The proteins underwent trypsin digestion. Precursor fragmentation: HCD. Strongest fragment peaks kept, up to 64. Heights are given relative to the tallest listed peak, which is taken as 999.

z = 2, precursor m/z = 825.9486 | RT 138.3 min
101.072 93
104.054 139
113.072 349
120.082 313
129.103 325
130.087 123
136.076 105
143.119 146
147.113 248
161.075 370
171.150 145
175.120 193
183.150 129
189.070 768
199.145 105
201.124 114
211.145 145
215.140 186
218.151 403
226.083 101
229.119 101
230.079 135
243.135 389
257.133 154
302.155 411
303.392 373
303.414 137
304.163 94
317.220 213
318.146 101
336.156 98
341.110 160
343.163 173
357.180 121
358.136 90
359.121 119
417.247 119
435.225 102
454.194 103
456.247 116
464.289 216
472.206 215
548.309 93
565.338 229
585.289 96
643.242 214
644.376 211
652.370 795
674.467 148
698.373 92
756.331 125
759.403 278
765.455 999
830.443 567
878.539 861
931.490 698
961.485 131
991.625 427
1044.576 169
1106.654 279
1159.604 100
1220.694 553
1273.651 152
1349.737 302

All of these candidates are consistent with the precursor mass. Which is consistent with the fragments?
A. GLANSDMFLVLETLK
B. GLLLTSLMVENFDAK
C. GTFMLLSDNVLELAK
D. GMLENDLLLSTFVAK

D, GMLENDLLLSTFVAK. Count the b and y ions that match: 1 for A, 2 for B, 2 for C and 14 for D.

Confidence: 99%
Fragment annotation:
ion	m/z
Imm-M	104.054
Imm-F	120.082
y1-H2O+	129.103
y1-NH3+	130.087
y1+	147.113
a2+	161.075
b2+	189.070
y2-NH3+	201.124
int LE-CO	215.140
y2+	218.151
int DL	229.119
int ND	230.079
int LE	243.135
b3+	302.155
y3+	317.220
int STF-H2O	318.146
int STF	336.156
int END-H2O	341.110
int NDL	343.163
int LEN	357.180
int END	359.121
int STFV	435.225
int NDLL	456.247
y4+	464.289
int LEND	472.206
y5-NH3+	548.309
y5+	565.338
b6-NH3+	643.242
y6+	652.370
b7-NH3+	756.331
y7+	765.455
y8+	878.539
y9+	991.625
y10+	1106.654
y11+	1220.694
y12+	1349.737